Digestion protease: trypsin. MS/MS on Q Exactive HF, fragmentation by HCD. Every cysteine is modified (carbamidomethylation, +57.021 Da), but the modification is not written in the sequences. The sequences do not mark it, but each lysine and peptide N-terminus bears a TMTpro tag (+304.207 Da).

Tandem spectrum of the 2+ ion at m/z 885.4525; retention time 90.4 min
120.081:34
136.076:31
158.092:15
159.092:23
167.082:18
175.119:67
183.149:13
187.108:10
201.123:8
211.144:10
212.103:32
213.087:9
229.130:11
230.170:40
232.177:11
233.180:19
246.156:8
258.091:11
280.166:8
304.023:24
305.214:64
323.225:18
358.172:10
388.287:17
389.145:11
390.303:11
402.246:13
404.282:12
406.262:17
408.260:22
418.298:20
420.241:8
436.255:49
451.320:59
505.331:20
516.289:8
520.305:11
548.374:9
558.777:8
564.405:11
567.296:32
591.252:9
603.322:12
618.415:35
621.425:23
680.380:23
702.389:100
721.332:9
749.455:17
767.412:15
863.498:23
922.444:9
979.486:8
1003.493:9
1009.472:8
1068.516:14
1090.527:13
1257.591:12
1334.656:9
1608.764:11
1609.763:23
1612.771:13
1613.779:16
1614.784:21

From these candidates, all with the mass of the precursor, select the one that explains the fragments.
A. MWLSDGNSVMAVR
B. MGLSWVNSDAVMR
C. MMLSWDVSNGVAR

C

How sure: 0.99
Marked peaks: y1-NH3 (158.092); imm(W) (159.092); y1 (175.119); y2-NH3 (229.130); y2 (246.156); tag ion (305.214); VSNG internal (358.172); SWD internal (389.145); y4 (402.246); a1 (408.260); b1 (436.255); y5 (516.289); b2 (567.296); y6 (603.322); b3 (680.380); y7 (702.389); b4 (767.412); y9 (1003.493); b6 (1068.516); y10 (1090.527); y12 (1334.656)